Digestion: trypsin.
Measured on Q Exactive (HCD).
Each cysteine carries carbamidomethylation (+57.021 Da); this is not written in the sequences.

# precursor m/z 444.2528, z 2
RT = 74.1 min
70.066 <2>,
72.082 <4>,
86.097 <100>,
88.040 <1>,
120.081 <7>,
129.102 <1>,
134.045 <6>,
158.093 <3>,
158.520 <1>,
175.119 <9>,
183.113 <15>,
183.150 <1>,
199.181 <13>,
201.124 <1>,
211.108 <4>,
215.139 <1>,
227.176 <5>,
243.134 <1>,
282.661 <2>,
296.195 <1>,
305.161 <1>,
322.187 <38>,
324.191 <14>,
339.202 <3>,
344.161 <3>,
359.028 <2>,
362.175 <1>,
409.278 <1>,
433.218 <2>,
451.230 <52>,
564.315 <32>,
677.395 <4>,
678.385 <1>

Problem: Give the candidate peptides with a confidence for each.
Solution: [-17.0265]-QVLLEFR
Certainty: 99%

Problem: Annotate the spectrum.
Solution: 86.097 is Imm-L/I, 451.230 is y3, 322.187 is y2, 564.315 is y4, 183.113 is a2, 324.191 is b3, 199.181 is internal LL-CO, 175.119 is y1, 120.081 is Imm-F, 227.176 is internal LL, 72.082 is Imm-V, 677.395 is y5, 211.108 is b2, 158.093 is y1-NH3, 339.202 is y5^2, 433.218 is y3-H2O, 282.661 is y4^2, 243.134 is internal LE, 296.195 is a3, 305.161 is y2-NH3, 215.139 is internal LE-CO